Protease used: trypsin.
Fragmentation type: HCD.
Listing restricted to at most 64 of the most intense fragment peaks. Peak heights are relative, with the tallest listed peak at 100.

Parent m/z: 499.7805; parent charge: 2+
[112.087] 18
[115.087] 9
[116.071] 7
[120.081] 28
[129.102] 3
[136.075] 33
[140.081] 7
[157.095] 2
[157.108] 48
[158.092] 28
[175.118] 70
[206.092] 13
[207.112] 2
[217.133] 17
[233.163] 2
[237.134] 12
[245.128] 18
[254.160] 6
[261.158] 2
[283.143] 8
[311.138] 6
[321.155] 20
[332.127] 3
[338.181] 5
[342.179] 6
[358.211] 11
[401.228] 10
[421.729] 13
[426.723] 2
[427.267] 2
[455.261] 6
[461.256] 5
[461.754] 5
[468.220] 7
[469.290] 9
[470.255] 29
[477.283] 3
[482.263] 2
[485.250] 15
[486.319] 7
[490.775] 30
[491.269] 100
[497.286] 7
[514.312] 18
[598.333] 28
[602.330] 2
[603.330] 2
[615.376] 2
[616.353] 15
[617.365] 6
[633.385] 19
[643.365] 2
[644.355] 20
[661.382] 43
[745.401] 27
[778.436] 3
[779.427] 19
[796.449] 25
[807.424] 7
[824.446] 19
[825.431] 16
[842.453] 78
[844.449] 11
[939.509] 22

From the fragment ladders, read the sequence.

Precursor record: m/z 499.7805 | charge 2+ | neutral mass 997.546 Da.

The y series goes from the C-terminus, and its starting value is water plus a proton (19.018):
y1 175.118: +156.100 = R
y2 338.181: +163.063 = Y
y3 485.250: +147.069 = F
y4 598.333: +113.083 = L/I
y5 745.401: +147.068 = F
y6 842.453: +97.052 = P
Interval from the last y ion to the full peptide (MH+): 156.10 = R

b ions, from the N-terminus, starting at a proton (1.007):
b2 254.160: +253.153 = maybe P + R; order not shown
b3 401.228: +147.068 = F
b4 514.312: +113.084 = L/I
b5 661.382: +147.070 = F
b6 824.446: +163.064 = Y
MH+ less water exceeds the last b ion by 156.10, corresponding to R

The assignment is RPFIFYR, and calculation gives its mass as 997.550 Da. The ladders do not distinguish L from I.

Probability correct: 0.99
Ions assigned: y1 175.12; y2 338.18; y3 485.25; y4 598.33; y5 745.40; y6 842.45; y6^2 421.73; b2 254.16; b3 401.23; b4 514.31; b5 661.38; b6 824.45; y1-18 157.11; y1-17 158.09; y2-17 321.16; y3-17 468.22; y6-17 825.43; b2-17 237.13; b4-17 497.29; b5-18 643.37; b5-17 644.36; b6-17 807.42; a4 486.32; a5 633.39; a6 796.45; prec-18^2 490.78; prec-17^2 491.27; internal PF-28 217.13; internal FI-28 233.16; internal PF 245.13; internal FI 261.16; internal FY-28 283.14; internal FY 311.14; internal PFI 358.21; R-17 immonium 112.09; F immonium 120.08; Y immonium 136.08